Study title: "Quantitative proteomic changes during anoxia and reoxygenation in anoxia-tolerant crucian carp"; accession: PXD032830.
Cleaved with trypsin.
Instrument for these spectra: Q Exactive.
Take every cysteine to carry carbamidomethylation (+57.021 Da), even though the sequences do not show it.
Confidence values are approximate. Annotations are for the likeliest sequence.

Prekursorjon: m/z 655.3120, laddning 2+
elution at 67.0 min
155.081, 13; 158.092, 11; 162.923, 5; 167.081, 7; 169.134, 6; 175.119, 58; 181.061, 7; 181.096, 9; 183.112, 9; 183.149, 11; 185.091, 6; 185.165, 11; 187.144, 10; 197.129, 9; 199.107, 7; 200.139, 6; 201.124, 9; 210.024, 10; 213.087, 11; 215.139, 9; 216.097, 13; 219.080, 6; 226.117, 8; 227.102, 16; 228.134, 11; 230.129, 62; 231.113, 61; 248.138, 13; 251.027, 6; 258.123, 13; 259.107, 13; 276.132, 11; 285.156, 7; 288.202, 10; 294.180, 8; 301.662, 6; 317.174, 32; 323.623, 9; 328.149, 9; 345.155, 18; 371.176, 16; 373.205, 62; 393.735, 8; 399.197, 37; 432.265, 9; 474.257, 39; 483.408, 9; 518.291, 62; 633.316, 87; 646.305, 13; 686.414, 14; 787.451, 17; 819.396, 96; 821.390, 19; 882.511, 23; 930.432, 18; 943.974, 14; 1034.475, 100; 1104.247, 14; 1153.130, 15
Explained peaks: 175.119 -> y1, 288.202 -> y2, 518.291 -> y4, 633.316 -> y5, 819.396 -> y6, 1034.475 -> y8, 276.132 -> b2, 158.092 -> y1-NH3, 930.432 -> y7-NH3, 258.123 -> b2-H2O, 259.107 -> b2-NH3, 345.155 -> b3-H2O, 248.138 -> a2, 646.305 -> prec-H2O²⁺, 187.144 -> int TL-CO, 197.129 -> int TL-H2O, 215.139 -> int TL, 216.097 -> int SQ
Rank 1: QFSQWDETLR
Match probability: 99%
Formula: C58H84N16O19
Calculated mass: 1308.6099 Da
Error: -0.3 ppm
Matched intensity: 46%
Cleavages seen: 6 of 9